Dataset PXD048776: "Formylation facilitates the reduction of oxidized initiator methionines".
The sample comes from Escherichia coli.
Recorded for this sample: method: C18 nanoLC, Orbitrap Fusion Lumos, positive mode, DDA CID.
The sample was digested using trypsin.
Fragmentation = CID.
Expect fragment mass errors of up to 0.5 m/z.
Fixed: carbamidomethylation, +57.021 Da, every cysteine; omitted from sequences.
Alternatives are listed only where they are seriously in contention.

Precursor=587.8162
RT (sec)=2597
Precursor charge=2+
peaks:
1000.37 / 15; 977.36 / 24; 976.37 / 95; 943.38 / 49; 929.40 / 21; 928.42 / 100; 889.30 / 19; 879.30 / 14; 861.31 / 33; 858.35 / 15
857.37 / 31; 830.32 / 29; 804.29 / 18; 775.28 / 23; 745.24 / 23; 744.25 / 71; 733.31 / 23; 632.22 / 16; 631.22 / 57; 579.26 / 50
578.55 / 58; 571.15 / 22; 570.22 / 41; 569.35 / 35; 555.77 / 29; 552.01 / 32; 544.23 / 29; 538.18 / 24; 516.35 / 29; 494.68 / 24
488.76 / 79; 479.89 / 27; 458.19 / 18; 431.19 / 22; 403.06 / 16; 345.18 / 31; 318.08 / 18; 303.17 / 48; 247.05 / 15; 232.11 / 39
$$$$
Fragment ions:
y6: 631.22
y7: 744.25
y8: 857.37
y9: 928.42
y10++: 538.18
b2: 247.05
b3: 318.08
b4: 431.19
b5: 544.23
b9: 929.40
b10: 1000.37
a4: 403.06
a8: 830.32
p-H2O++: 578.55
y6 M+1: 632.22
y7 M+1: 745.24
Shortlist:
1. VM(+15.99)ALINEAAAR (prob. 99%)
Modifications: oxidation on M2
Intensity explained: 40%
Source protein: DNA polymerase III subunit tau (dnaX, P06710)
Organism: Escherichia coli
Precursor neutral mass: 1173.618 Da